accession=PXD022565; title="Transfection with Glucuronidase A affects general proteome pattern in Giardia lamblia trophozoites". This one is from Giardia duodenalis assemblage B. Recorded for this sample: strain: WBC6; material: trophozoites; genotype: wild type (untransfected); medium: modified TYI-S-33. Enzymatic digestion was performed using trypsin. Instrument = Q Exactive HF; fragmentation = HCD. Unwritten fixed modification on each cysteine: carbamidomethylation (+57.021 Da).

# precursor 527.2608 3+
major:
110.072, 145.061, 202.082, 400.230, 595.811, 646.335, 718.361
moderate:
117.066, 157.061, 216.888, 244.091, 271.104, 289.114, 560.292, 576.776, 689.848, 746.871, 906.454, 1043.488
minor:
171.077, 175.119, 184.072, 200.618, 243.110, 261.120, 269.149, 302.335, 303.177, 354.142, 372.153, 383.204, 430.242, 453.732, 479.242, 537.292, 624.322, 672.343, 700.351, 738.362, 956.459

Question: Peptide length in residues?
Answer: Length: 18 residues.

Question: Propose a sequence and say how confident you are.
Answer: SGGSTAGRPAGGSHPAGR
Estimated confidence: 99%

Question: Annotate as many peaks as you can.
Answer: {"y1": 175.119, "y3": 303.177, "y4": 400.230, "y4++": 200.618, "y5": 537.292, "y5++": 269.149, "y6": 624.322, "y8": 738.362, "y10": 906.454, "y10++": 453.732, "y12++": 560.292, "y13++": 595.811, "y14++": 646.335, "y15++": 689.848, "y16++": 718.361, "y16+++": 479.242, "y17++": 746.871, "b2": 145.061, "b3": 202.082, "b4": 289.114, "b12": 956.459, "b13": 1043.488, "y4-NH3": 383.204, "b3-H2O": 184.072, "b4-H2O": 271.104, "b5-H2O": 372.153, "a2": 117.066, "a4": 261.120, "H immonium": 110.072}